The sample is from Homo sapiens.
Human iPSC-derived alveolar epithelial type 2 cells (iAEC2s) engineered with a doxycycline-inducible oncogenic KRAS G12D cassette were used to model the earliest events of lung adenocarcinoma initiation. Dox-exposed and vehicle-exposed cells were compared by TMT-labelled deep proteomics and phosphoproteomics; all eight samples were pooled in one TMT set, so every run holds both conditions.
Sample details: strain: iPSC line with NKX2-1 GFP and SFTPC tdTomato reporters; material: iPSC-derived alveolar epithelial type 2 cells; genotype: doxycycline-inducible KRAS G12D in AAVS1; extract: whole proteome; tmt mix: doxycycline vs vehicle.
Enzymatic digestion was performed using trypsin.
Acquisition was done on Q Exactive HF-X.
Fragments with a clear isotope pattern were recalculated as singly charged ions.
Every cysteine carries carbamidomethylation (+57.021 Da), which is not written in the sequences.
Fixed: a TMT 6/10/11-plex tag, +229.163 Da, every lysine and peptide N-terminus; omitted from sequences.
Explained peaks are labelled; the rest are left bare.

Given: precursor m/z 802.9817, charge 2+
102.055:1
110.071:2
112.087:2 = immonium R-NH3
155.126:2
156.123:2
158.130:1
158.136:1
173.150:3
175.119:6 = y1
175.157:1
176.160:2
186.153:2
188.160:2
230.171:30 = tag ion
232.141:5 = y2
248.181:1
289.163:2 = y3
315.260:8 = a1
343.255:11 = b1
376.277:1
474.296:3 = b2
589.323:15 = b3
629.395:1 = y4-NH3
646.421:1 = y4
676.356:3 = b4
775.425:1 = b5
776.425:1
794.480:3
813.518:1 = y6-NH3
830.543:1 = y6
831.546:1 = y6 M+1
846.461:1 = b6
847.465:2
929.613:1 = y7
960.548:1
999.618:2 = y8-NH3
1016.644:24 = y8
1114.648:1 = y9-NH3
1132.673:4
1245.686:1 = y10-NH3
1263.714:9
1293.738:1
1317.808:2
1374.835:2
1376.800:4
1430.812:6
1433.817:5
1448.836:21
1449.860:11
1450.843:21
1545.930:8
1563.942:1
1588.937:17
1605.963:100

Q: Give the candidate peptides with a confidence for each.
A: LMDSVALKGGR (prob. 99%)

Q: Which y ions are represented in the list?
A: y1, y2, y3, y4, y6, y7 and y8.

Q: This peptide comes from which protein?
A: CXXC motif containing zinc binding protein (CZIB, Q9NWV4), residues 48 to 58.